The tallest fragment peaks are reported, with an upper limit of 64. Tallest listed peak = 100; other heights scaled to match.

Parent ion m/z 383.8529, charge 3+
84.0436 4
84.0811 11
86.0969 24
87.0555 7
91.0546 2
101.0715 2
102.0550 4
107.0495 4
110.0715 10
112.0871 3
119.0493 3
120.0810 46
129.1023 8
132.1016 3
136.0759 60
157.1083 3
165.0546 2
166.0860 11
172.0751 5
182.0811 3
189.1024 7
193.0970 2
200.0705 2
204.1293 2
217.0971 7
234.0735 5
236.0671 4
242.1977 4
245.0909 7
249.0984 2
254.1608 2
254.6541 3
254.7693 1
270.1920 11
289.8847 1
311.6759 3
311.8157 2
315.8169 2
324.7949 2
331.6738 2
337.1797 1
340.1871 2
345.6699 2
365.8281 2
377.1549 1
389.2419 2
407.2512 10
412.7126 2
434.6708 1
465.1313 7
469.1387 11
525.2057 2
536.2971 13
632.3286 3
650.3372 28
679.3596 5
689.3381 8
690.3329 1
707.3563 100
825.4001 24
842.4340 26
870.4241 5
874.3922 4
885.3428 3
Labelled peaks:
- y1 +F, 166.0860
- b2 +RI, 270.1920
- b3 +H, 407.2512
- b3++, 204.1293
- b4 +E, 536.2971
- b5 +N, 650.3372
- b6 +G, 707.3563
- b7 +Y, 870.4241
- b3-H2O, 389.2419
- b5-H2O, 632.3286
- b6-NH3, 690.3329
- b6-NH3++, 345.6699
- a2, 242.1977
- a6, 679.3596
- immonium E-H2O, 84.0436
- immonium L/I, 86.0969
- immonium N, 87.0555
- immonium E, 102.0550
- immonium H, 110.0715
- immonium R-NH3, 112.0871
- immonium F, 120.0810
- immonium Y, 136.0759
Interpretation: RIHENGYNF 0.99
Modified residues: none
Calculated mass: 1148.5363 Da
Precursor error: +0.5 ppm
Share of listed intensity explained: 65%
Bonds covered: 7 of 8
Measured neutral mass: 1148.537 Da

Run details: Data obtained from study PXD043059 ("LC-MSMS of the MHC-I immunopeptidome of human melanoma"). The sample originates from Homo sapiens. Protease: none. These spectra were measured on orbitrap.